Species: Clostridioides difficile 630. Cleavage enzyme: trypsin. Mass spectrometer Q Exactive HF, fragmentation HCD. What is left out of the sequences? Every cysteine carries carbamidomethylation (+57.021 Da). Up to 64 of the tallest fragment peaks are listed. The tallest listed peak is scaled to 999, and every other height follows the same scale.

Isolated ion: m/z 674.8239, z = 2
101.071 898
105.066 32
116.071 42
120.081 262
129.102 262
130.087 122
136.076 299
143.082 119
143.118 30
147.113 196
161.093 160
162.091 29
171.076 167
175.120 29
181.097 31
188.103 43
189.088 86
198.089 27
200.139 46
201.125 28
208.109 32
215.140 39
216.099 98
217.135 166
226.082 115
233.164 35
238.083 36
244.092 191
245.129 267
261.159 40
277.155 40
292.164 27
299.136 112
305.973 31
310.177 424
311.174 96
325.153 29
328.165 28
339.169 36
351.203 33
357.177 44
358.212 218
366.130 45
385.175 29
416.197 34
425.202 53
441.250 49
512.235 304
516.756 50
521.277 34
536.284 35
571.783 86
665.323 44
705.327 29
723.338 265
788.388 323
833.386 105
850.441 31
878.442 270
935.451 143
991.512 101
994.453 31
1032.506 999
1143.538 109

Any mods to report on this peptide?
None to report.

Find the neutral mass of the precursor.
1347.633 Da, where the mass equals 2 times (m/z − 1.00728).

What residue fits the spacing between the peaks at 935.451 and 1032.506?
Measured gap 97.055 versus residue mass 97.053: a match to proline (P).

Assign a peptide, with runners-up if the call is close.
TSQPFLYSDYK
Conf.: 99%

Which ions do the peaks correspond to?
147.113 = y1; 310.177 = y2; 425.202 = y3; 512.235 = y4; 788.388 = y6; 935.451 = y7; 1032.506 = y8; 516.756 = y8 2+; 189.088 = b2; 129.102 = y1-H2O; 130.087 = y1-NH3; 292.164 = y2-H2O; 1143.538 = y9-NH3; 571.783 = y9-H2O 2+; 171.076 = b2-H2O; 299.136 = b3-H2O; 161.093 = a2; 188.103 = internal SQ-CO; 198.089 = internal SQ-H2O; 216.099 = internal SQ; 217.135 = internal PF-CO; 233.164 = internal FL-CO; 245.129 = internal PF; 261.159 = internal FL; 277.155 = internal LY; 358.212 = internal PFL; 366.130 = internal YSD; 521.277 = internal PFLY; 723.338 = internal PFLYSD; 101.071 = imm(Q); 120.081 = imm(F); 136.076 = imm(Y)

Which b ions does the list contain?
b2.